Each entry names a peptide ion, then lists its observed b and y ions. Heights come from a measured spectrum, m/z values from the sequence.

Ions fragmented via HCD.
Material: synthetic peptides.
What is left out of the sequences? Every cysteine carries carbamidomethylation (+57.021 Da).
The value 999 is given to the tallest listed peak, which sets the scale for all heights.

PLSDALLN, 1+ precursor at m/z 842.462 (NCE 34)
133.061 30 y1
211.144 310 b2
246.145 110 y2
298.176 310 b3
359.229 10 y3
413.203 669 b4
484.240 999 b5
597.324 679 b6
710.408 140 b7

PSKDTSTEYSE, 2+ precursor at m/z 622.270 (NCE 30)
148.060 290 y1
185.092 60 b2
235.092 999 y2
313.187 90 b3
398.156 150 y3
423.696 140 b8^2
428.214 90 b4
505.227 180 b9^2
529.262 80 b5
548.743 100 b10^2
616.294 80 b6
717.341 100 b7
846.384 380 b8
1009.447 320 b9
1096.479 80 b10
1146.480 70 y10

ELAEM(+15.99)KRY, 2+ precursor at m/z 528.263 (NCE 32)
182.081 380 y1
243.134 290 b2
338.182 200 y2
407.200 500 y6^2
437.726 260 b7^2
463.742 270 y7^2
466.277 230 y3
613.313 360 y4
742.355 440 y5
813.392 999 y6

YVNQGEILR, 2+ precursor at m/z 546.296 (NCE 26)
175.119 50 y1
263.139 280 b2
288.203 50 y2
377.182 70 b3
401.287 50 y3
415.230 130 y7^2
464.764 40 y8^2
505.241 30 b4
530.330 30 y4
587.351 330 y5
715.410 180 y6
829.453 999 y7
928.521 80 y8

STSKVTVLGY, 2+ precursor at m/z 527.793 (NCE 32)
182.081 969 y1
189.087 110 b2
239.103 999 y2
352.187 130 y3
404.214 50 b4
503.282 160 b5
552.303 10 y5
604.330 170 b6
703.398 380 b7
779.466 20 y7
816.483 160 b8
866.498 130 y8
873.504 80 b9

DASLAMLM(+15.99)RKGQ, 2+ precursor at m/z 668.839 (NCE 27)
147.076 370 y1
187.071 280 b2
204.098 140 y2
274.103 819 b3
332.193 110 y3
387.187 360 b4
458.225 669 b5
475.749 470 y8^2
488.294 310 y4
532.291 450 y9^2
567.294 120 b10^2
575.807 879 y10^2
589.265 240 b6
595.805 410 b11^2
611.326 849 y11^2
635.329 470 y5
702.349 80 b7
748.413 669 y6
879.454 989 y7
950.491 999 y8
1005.486 80 b9
1063.575 140 y9
1133.581 80 b10
1150.607 70 y10
1190.602 100 b11

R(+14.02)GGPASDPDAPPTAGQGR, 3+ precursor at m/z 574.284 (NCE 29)
227.132 10 b5^2
343.683 110 y7^2
376.688 10 b8^2
392.209 999 y8^2
417.220 40 y4
427.728 20 y9^2
434.201 30 b9^2
453.257 40 b5
469.720 50 b10^2
488.258 40 y5
518.246 20 b11^2
533.767 30 y11^2
540.289 40 b6
589.305 60 y6
655.316 390 b7
686.358 370 y7
783.411 300 y8
854.448 30 y9
867.396 220 b9
938.433 380 b10
969.475 20 y10

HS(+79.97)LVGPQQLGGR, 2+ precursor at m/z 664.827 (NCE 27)
175.119 20 y1
289.162 80 y3
305.065 200 b2
402.246 60 y4
406.722 20 y8^2
418.149 80 b3
456.257 30 y9^2
517.217 350 b4
530.305 40 y5
574.238 100 b5
755.416 230 y7
799.350 20 b7
812.437 999 y8
911.506 310 y9
927.408 30 b8
1024.590 270 y10
1040.492 40 b9
1191.588 120 y11

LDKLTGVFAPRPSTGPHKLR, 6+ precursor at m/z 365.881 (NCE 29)
175.119 80 y1
277.182 60 y4^2
288.203 70 y2
325.708 80 y5^2
354.219 60 y6^2
357.213 20 b3
364.221 20 b7^2
383.560 20 y10^3
404.743 30 y7^2
415.911 999 y11^3
416.298 160 y3
439.590 170 y12^3
448.259 20 y8^2
488.613 60 y13^3
496.785 50 y9^2
553.357 110 y4
623.362 50 y11^2
628.366 60 b6
650.410 20 y5
658.881 20 y12^2
707.431 10 y6
727.435 90 b7

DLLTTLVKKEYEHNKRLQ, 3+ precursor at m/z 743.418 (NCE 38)
147.076 302 y1
229.118 999 b2
260.160 70 y2
342.202 186 b3
398.233 139 y6^2
416.262 163 y3
443.250 70 b4
544.286 70 y8^2
544.357 139 y4
608.807 93 y9^2
658.399 349 y5
672.855 325 y10^2
736.902 465 y11^2
786.436 302 y12^2
795.458 395 y6
842.978 163 y13^2
893.502 139 y14^2
924.501 209 y7
944.026 256 y15^2
1000.568 116 y16^2
1087.564 302 y8
1216.607 349 y9
1344.702 256 y10
1472.797 70 y11